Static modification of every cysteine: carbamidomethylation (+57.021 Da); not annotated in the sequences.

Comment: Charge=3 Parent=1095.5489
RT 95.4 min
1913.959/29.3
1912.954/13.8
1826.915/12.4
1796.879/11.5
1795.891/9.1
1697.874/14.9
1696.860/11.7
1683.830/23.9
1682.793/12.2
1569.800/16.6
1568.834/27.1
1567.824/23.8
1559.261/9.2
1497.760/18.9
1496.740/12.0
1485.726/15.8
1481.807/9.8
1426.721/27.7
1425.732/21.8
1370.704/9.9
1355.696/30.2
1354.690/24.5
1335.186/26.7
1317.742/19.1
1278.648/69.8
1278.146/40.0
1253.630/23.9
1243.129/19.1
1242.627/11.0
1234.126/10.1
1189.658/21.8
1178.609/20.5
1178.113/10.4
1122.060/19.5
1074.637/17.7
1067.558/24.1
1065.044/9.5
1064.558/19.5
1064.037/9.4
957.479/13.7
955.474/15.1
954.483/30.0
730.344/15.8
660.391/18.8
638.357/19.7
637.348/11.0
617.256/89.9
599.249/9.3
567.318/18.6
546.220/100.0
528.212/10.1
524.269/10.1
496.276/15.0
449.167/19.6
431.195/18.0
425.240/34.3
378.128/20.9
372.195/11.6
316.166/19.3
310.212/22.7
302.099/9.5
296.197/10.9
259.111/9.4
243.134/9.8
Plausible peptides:
* [+26.0157]-AAFDDAIAELDTLSEESYKDSTLIMQLLR (probable)
PTMs: an acetaldehyde adduct on the N-terminus | Monoisotopic mass: 3283.6170 Da | Mass error: +2.4 ppm | Intensity explained: 51% | Cleavages seen: 14 of 28 | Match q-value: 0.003 | Residues the ladder does not order: A1-F3, L10-D11, T12-L13, S14-E16, S17-Y18, S21-I24, M25-R29
Annotation:
internal-DDA	302.099
b_3	316.166
internal-FDD	378.128
b_4	431.195
internal-AFDD	449.167
b_5-H2O	528.212
b_5	546.220
b_6-H2O	599.249
b_6	617.256
y_5	660.391
b_7	730.344
y_18++	1064.037
y_9	1074.637
y_20++	1178.113
y_20++ M+1	1178.609
y_10	1189.658
y_21-NH3++	1234.126
y_21++	1242.627
y_21++ M+1	1243.129
y_22++	1278.146
y_22++ M+1	1278.648
y_11	1317.742
y_13	1567.824
y_13 M+1	1568.834
y_16	1912.954
y_16 M+1	1913.959

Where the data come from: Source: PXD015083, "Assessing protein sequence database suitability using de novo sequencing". Sample conditions: organism: Leucoraja erinacea (little skate); material: ampullae of Lorenzini hydrogel; extract: tryptic digest, MCX solid phase extraction. Enzyme: trypsin. The technique used to fragment the peptides was HCD.